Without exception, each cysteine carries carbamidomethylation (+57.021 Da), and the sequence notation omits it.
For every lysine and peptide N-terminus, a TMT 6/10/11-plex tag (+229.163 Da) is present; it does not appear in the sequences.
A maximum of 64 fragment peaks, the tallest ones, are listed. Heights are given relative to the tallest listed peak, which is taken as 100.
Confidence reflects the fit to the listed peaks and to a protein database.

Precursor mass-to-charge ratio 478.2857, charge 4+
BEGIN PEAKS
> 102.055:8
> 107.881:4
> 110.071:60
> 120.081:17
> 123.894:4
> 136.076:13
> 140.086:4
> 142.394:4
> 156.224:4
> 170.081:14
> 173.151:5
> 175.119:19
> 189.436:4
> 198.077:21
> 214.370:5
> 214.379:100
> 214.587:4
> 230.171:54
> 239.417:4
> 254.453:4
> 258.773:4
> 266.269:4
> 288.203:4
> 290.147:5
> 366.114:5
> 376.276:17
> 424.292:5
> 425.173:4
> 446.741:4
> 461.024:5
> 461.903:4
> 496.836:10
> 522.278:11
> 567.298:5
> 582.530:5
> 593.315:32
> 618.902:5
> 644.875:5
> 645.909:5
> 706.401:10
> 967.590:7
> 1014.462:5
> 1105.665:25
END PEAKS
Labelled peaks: [(102.055, "E immonium"), (136.076, "Y immonium"), (230.171, "tag ion"), (376.276, "y1+"), (424.292, "y3++"), (522.278, "b2+"), (593.315, "b3+"), (706.401, "b4+"), (1105.665, "y5+")]
Assignment: YEAIVEENKK, near certain
Calculated monoisotopic mass: 1909.1129 Da
Mass error: +0.4 ppm
Intensity explained: 32%
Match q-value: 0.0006
Protein match: c-Myc-binding protein (MYCBP, Q99417)
Position in protein: 76-85
Observed mass: 1909.114 Da
Order not shown by the fragments: Y1-E2, N8-K9

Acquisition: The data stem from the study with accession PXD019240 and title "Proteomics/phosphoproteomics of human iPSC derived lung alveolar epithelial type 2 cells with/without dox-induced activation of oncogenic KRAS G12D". The sample under study is from Homo sapiens. Experimental condition: strain: iPSC line with NKX2-1 GFP and SFTPC tdTomato reporters; material: iPSC-derived alveolar epithelial type 2 cells; genotype: doxycycline-inducible KRAS G12D in AAVS1; extract: whole proteome; tmt mix: doxycycline vs vehicle. Cleaved with trypsin. Instrument = Q Exactive HF-X. Fragment peaks have been charge-reduced to 1+ wherever their charge could be determined.